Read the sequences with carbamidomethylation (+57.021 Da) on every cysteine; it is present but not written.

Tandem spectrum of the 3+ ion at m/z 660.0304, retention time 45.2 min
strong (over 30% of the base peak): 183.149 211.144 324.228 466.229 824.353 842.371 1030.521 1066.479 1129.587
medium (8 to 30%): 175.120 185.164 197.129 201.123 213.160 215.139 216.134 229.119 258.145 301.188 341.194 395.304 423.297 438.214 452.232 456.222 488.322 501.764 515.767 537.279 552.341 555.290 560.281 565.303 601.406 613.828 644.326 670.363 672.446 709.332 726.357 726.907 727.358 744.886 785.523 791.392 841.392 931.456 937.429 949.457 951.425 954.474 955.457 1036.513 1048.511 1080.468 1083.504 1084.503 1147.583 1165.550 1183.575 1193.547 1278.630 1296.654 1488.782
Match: KDMTFEQAEILALTVLR (90%)
Mods: none
Error: +4.5 ppm
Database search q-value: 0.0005
Identified fragments: 175.120: y1; 216.134: a2; 488.322: y4; 601.406: y5; 672.446: y6; 785.523: y7; 951.425: b8; 1080.468: b9; 1193.547: b10

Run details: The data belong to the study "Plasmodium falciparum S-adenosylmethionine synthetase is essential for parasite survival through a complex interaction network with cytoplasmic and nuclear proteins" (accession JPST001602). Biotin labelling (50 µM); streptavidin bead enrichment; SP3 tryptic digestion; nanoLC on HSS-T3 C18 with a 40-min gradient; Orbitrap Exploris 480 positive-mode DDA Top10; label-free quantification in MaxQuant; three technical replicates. Conditions of this sample: organism: Plasmodium falciparum; strain: NF54; extract: streptavidin pull-down of biotinylated proteins; method: nanoLC-MS/MS Orbitrap Exploris 480 DDA positive mode. Protease: trypsin. Note that fragmentation was by HCD.